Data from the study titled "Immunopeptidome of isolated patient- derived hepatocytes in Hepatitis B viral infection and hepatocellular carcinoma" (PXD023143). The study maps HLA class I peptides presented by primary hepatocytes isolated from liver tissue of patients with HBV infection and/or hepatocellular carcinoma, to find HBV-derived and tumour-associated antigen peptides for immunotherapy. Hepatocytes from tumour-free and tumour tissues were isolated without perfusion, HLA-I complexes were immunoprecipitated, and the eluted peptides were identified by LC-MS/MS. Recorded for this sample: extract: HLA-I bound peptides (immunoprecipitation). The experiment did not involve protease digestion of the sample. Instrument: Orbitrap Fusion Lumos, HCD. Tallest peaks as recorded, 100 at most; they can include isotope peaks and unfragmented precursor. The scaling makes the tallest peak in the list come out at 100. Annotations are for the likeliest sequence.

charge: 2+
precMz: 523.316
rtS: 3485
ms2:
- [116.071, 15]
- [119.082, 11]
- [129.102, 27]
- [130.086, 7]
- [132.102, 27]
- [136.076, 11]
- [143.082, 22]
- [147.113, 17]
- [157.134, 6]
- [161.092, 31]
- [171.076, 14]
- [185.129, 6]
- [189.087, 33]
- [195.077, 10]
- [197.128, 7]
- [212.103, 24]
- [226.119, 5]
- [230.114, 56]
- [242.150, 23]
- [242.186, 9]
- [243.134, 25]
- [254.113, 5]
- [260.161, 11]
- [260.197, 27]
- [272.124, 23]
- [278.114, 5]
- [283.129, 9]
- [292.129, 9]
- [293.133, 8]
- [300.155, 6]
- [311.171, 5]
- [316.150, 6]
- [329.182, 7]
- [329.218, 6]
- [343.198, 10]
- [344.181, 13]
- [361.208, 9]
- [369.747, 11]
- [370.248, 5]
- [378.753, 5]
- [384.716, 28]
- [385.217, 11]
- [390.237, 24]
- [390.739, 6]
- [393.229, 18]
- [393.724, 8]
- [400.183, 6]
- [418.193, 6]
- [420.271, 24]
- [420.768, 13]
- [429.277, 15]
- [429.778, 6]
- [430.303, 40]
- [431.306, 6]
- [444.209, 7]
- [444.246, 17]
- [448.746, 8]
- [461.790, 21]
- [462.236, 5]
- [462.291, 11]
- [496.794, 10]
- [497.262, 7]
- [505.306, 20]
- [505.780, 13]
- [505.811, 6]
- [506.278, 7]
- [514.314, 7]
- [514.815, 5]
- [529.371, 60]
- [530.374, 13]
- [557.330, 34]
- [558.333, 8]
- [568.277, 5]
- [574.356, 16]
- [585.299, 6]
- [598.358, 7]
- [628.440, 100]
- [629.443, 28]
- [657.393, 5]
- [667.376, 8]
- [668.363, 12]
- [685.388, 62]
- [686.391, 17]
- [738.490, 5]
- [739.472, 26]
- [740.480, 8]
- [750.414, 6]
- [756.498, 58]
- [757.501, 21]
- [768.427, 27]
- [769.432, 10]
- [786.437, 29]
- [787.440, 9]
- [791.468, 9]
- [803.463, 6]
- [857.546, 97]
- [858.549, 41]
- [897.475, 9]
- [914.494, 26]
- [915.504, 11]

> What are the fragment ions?
y1 +K 147.113; y2 +L 260.197; y4 +GI 430.303; y5 +V 529.371; y6 +V 628.440; y7 +Q 756.498; y7^2+ 378.753; y8 +T 857.546; y8^2+ 429.277; b2 +ST 189.087; b4 +TQ 418.193; b8 786.437; y1-H2O 129.102; y1-NH3 130.086; y2-H2O 242.186; y7-NH3 739.472; y8-H2O^2+ 420.271; b2-H2O 171.076; b3-H2O 272.124; b4-H2O 400.183; b8-H2O 768.427; a2 161.092; p-H2O^2+ 514.314; int(TQ-H2O) 212.103; int(TQ) 230.114; int(TQV-H2O) 311.171; int(TQV) 329.182; y8^2+ isotope 429.778; y4 isotope 431.306; p-H2O^2+ isotope 514.815; y5 isotope 530.374; y6 isotope 629.443; y7-NH3 isotope 740.480; y7 isotope 757.501; b8-H2O isotope 769.432; b8 isotope 787.440; y8 isotope 858.549

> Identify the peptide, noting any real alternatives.
STTQVVGILK (high)

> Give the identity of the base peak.
The m/z 628.440 peak is y6, meaning the last 6 residues (VVGILK), charge 1+.

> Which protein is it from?
F-actin-capping protein subunit alpha-2 (CAPZA2, P47755), residues 184 to 193.